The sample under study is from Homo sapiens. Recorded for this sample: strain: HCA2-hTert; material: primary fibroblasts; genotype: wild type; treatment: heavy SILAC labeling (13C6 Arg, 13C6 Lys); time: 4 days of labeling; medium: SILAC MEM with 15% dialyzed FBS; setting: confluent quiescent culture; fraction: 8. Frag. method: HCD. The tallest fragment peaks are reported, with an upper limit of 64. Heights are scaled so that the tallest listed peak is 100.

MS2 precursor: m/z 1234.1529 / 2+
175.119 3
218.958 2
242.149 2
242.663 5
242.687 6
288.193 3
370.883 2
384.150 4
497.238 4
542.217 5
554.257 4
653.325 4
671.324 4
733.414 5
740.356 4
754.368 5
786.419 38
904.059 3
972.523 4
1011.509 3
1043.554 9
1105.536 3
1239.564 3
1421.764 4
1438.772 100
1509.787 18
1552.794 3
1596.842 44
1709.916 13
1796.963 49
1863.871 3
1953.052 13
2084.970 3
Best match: SADGALGVSISAPGGAIASVPNWTLR, highly likely, 90%
Matched intensity: 86%; Backbone bonds with an ion: 10 of 25; Species: Homo sapiens; Measured neutral mass: 2466.291 Da
Peaks accounted for: y14+ (1438.772) | y18+ (1796.963) | y16+ (1596.842) | y6+ (786.419) | y15+ (1509.787) | y20+ (1953.052) | y17+ (1709.916) | y9+ (1043.554) | b5-H2O+ (384.150) | b6-H2O+ (497.238) | b8-H2O+ (653.325) | b7-H2O+ (554.257) | b9-H2O+ (740.356) | y14-NH3+ (1421.764) | b8+ (671.324) | y8+ (972.523) | b12-H2O+ (1011.509) | y1+ (175.119) | int(GAL) (242.149)